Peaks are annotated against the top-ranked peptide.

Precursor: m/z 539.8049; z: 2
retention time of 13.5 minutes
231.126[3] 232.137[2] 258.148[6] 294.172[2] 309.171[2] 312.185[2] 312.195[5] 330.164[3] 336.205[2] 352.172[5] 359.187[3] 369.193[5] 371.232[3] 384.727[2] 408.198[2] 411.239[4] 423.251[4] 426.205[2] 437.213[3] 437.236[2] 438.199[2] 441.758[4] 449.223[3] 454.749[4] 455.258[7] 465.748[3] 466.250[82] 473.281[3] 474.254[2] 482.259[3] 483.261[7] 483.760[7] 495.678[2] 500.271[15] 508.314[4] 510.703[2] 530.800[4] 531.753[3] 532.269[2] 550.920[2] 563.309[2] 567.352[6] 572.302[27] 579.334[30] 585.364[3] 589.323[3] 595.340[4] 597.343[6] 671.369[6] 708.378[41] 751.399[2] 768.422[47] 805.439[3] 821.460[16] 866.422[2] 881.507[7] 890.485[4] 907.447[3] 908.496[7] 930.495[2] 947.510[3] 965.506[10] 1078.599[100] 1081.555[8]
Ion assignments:
y2: 232.14
b3: 258.15
int SLE: 330.16
y3-17: 352.17
y3: 369.19
b4: 371.23
y7^2+: 411.24
y4-17: 449.22
y8^2+: 454.75
y4: 466.25
y9-18^2+: 474.25
b5-18: 482.26
y9^2+: 483.26
y9^2+ M+1: 483.76
b5: 500.27
p-18^2+: 530.80
y5: 579.33
b6-18: 595.34
y6: 708.38
y7: 821.46
y8-18: 890.49
y8: 908.50
y9-18: 947.51
y9: 965.51
p: 1078.60
First choice: LGSLELPHGR, 99%
Modified residues: none
Intensity explained: 65%
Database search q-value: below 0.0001
Source protein: Queuine tRNA-ribosyltransferase (tgt, B2UMR2)
Protein's organism: Akkermansia muciniphila
Stretches of unproven order: G9-R10
Likely also present: TPLPVPEAQK [z=2] - b5 508.31, y5 572.30, y6 671.37, y7 768.42, b8 805.44, y8 881.51

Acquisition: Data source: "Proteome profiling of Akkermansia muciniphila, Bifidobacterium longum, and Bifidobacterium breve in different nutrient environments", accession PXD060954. The analysed material came from Akkermansia muciniphila ATCC BAA-835. Sample details: strain: ATCC BAA-835; treatment: monoculture; medium: BHI base medium; material: cell pellet; time: 24 h. Proteins were cut into peptides with trypsin. Source instrument: timsTOF Pro.